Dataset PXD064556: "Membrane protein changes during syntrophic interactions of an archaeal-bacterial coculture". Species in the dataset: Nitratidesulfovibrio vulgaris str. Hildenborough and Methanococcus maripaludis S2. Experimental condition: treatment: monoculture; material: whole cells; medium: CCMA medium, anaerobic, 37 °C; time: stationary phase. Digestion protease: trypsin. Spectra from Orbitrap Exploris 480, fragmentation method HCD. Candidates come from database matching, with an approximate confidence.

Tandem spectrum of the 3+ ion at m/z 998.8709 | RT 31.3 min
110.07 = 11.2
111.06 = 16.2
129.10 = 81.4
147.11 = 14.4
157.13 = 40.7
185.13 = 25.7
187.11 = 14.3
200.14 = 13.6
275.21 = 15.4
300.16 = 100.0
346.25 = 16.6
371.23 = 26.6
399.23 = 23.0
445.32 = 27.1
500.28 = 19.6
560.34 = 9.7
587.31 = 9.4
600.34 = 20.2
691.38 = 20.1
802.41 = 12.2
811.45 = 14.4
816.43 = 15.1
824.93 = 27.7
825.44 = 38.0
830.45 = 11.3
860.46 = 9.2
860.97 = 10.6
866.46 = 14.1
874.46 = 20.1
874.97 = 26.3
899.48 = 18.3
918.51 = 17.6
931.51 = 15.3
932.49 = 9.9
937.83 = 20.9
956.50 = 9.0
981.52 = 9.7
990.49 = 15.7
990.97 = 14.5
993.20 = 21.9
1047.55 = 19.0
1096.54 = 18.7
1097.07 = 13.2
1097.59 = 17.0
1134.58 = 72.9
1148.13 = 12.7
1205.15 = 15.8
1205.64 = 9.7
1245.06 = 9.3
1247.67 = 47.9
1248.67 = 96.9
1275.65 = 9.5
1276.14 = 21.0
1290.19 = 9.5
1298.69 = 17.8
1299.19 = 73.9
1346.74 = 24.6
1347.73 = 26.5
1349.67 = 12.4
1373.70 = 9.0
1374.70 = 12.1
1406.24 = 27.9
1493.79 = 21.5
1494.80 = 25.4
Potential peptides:
1) ALDVTSNTLKDNTKFVISENIMDVAKK 50%
2) ALDVTSNTLKDNTKFVISENLMDVAKK 50%
I/L variants: identical fragment masses.
Peak annotations, assuming the first: 129.10 = y1-H2O | 147.11 = y1 | 157.13 = a2 | 185.13 = b2 | 200.14 = internal AK | 275.21 = y2 | 300.16 = b3 | 346.25 = y3 | 371.23 = a4 | 399.23 = b4 | 445.32 = y4 | 500.28 = b5 | 560.34 = y5 | 587.31 = b6 | 691.38 = y6 | 811.45 = y14^2 | 824.93 = b15^2 | 825.44 = b15^2 iso1 | 874.46 = b16^2 | 874.97 = b16^2 iso1 | 918.51 = y8 | 993.20 = precursor-NH3^3 | 1047.55 = y9 | 1134.58 = y10 | 1247.67 = y11 | 1275.65 = b23^2 | 1298.69 = y23^2 | 1346.74 = y12 | 1373.70 = b13 | 1374.70 = b13 iso1 | 1493.79 = y13 | 1494.80 = y13 iso1